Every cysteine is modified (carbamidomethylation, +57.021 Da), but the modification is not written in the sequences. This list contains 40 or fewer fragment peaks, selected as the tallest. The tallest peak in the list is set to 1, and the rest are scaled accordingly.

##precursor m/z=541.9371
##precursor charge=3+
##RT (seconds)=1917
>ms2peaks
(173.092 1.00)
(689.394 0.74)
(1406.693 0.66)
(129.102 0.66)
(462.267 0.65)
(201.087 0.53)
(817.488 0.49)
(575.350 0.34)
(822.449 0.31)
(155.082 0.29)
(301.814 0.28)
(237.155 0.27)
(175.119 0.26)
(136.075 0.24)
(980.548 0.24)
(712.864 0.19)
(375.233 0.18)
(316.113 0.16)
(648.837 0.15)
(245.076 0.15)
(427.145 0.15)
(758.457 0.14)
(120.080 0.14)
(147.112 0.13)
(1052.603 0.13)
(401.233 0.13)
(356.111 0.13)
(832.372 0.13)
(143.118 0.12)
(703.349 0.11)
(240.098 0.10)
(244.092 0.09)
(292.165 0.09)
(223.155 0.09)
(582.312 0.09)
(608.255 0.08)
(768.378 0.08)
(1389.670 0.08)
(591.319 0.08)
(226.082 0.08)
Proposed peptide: AEQDEAYKNLSSLR
Certainty: very strong
Modified residues: none
Chemical formula: C68H110N20O26
Calculated monoisotopic mass: 1622.7900 Da
Bonds covered: 8 of 13
From protein: Nuclear segregation protein (SMACR_01685, A0A8S9A1Y0)
Residues: 211-224
Taxon: Sordaria macrospora
Neutral mass: 1622.789 Da
Order not fixed by the main ion series: A1-E2, Q3-A6, S12-L13
Peak annotations:
y1: 175.119
y3: 375.233
y4: 462.267
y5: 575.350
y6: 689.394
y7: 817.488
y8: 980.548
b2: 201.087
y12-NH3: 1406.693
y12-H2O^2+: 703.349
b4-NH3: 427.145
a2: 173.092
internal QD: 244.092
internal DE: 245.076
internal YK: 292.165
internal DEA: 316.113
Y immonium: 136.075

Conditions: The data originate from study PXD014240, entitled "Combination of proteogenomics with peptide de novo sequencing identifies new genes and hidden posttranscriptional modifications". Material from Sordaria macrospora was analysed. The protease here was trypsin.